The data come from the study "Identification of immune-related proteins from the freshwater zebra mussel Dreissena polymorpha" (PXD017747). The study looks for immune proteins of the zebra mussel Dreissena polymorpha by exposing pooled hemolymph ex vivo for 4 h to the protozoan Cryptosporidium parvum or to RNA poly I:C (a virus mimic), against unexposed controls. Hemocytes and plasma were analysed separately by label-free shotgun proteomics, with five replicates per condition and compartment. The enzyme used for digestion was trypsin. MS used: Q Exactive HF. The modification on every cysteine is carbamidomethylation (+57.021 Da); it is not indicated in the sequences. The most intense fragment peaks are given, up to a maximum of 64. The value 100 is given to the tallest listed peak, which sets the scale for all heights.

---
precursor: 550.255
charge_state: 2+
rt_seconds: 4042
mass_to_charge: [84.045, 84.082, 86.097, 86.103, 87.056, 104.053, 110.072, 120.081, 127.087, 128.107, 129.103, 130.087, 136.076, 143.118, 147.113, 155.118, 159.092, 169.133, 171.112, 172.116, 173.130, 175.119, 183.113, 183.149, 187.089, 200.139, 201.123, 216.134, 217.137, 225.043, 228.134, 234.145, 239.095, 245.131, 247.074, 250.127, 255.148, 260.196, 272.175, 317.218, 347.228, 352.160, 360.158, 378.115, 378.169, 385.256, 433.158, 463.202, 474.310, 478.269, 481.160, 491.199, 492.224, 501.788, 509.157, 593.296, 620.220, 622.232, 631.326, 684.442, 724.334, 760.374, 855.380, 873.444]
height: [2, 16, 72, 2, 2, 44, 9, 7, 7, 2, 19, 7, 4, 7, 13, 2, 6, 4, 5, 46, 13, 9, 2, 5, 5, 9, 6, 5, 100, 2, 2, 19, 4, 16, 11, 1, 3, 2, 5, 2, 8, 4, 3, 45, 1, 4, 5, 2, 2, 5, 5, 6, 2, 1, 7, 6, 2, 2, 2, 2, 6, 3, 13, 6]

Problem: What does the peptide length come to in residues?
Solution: It contains 9 residues.

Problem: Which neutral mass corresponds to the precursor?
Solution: A neutral mass of 1098.495 Da follows from (m/z − 1.00728) × 2.

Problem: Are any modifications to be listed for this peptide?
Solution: None to report.

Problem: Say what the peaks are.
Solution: {"y1": 147.113, "y2": 234.145, "y3": 347.228, "y4": 478.269, "y5": 593.296, "y6": 724.334, "y7": 855.380, "b2": 245.131, "b5": 622.232, "y1-H2O": 129.103, "y1-NH3": 130.087, "y2-H2O": 216.134, "a2": 217.137, "internal-IS-CO": 173.130, "internal-IS-H2O": 183.113, "internal-IS": 201.123, "internal-MD": 247.074, "internal-DMI": 360.158, "internal-MMD": 378.115, "internal-IMMD": 491.199, "internal-MMDM": 509.157, "Imm-K-NH3": 84.082, "Imm-L/I": 86.097, "Imm-M": 104.053}

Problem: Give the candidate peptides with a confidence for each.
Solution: MIMMDMISK, probability 99%

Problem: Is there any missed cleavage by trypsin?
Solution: No missed sites.